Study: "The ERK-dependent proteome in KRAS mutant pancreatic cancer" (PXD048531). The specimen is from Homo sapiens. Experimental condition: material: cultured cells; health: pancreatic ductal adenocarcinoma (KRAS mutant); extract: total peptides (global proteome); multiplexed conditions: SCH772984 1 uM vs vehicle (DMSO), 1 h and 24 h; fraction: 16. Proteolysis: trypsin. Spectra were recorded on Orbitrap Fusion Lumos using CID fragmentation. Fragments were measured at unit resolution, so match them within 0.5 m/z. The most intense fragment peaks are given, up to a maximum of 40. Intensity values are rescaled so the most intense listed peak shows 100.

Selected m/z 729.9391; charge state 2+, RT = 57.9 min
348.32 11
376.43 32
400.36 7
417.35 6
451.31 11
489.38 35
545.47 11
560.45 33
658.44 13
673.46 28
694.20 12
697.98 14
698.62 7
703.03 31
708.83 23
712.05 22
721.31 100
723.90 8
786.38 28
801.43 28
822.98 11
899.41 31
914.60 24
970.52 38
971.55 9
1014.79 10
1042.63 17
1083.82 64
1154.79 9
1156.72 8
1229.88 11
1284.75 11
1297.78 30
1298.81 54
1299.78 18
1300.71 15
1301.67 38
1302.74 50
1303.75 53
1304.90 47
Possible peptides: {"[TMTpro]-ALALQLQNQR": 0.99}
Modified residues: a TMTpro tag on the N-terminus
Bonds covered: 9 of 9
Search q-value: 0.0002
Source protein: Sentrin-specific protease 1 (SENP1, Q9P0U3)
Position in protein: 365-374
Annotated peaks:
348.32,a1
376.43,b1
400.36,y3-NH3
417.35,y3
489.38,b2
545.47,y4
560.45,b3
658.44,y5
673.46,b4
721.31,p-H2O^2
786.38,y6
801.43,b5
899.41,y7
914.60,b6
970.52,y8
971.55,y8 13C
1042.63,b7
1083.82,y9
1156.72,b8
1284.75,b9